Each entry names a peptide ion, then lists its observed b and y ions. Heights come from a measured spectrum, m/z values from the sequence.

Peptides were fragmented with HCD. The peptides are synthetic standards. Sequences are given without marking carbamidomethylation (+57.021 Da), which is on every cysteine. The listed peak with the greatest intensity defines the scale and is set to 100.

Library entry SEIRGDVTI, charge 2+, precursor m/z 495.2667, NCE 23
132.102 56 y1
217.082 9 b2
233.150 51 y2
329.661 1 b6++
332.218 1 y3
379.196 5 b7++
429.719 39 b8++
486.267 34 b4
658.315 14 b6
660.367 4 y6
757.384 89 b7
773.452 11 y7
858.432 100 b8

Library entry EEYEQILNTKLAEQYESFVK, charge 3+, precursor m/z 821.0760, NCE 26
147.113 9 y1
246.181 7 y2
259.092 26 b2
393.250 1 y3
422.156 8 b3
480.282 11 y4
551.198 3 b4
609.324 11 y5
671.356 13 y11++
679.257 5 b5
721.880 17 y12++
772.388 18 y6
778.901 45 y13++
792.341 9 b6
835.443 100 y14++
891.985 62 y15++
900.446 16 y7
905.425 3 b7
956.015 55 y16++
1020.536 29 y17++
1029.489 14 y8
1100.526 16 y9
1102.068 47 y18++
1166.589 3 y19++
1213.610 11 y10

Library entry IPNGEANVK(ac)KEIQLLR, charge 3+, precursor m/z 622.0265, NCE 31
175.119 10 y1
211.144 6 b2
288.203 5 y2
401.287 6 y3
450.287 8 y7++
529.346 15 y4
535.340 11 y8++
584.874 6 y9++
611.825 3 b11++
641.896 11 y10++
642.430 19 y5
677.414 24 y11++
696.331 3 b7
741.936 6 y12++
770.446 61 y13++
771.472 39 y6
795.400 5 b8
827.468 100 y14++
875.994 69 y15++
899.567 34 y7
965.505 2 b9
1069.673 18 y8
1168.741 3 y9
1282.784 5 y10
1353.821 3 y11

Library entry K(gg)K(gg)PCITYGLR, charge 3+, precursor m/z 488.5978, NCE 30
175.119 8 y1
254.648 3 y4++
288.203 2 y2
305.171 4 y5++
345.224 33 y3
371.687 8 b4++
441.729 1 y7++
478.753 6 b6++
485.283 18 b2
490.255 26 y8++
508.288 65 y4
609.336 100 y5
611.324 4 y9++
722.420 25 y6
742.366 15 b4
855.451 4 b5
882.450 10 y7
956.498 1 b6
979.503 7 y8

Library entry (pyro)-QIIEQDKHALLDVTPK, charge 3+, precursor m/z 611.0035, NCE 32
147.113 11 y1
225.123 4 b2
244.166 100 y2
338.207 18 b3
345.213 11 y3
444.282 17 y4
467.250 7 b4
488.248 34 b8++
497.290 9 y9++
523.767 20 b9++
559.309 16 y5
561.338 11 y10++
580.309 8 b10++
595.309 2 b5
618.851 10 y11++
636.851 3 b11++
672.393 23 y6
682.880 15 y12++
694.364 36 b12++
710.336 2 b6
743.899 7 b13++
747.402 36 y13++
785.477 20 y7
794.422 6 b14++
803.944 12 y14++
856.514 19 y8
993.573 12 y9
1046.526 3 b9
1159.611 2 b10
1236.695 2 y11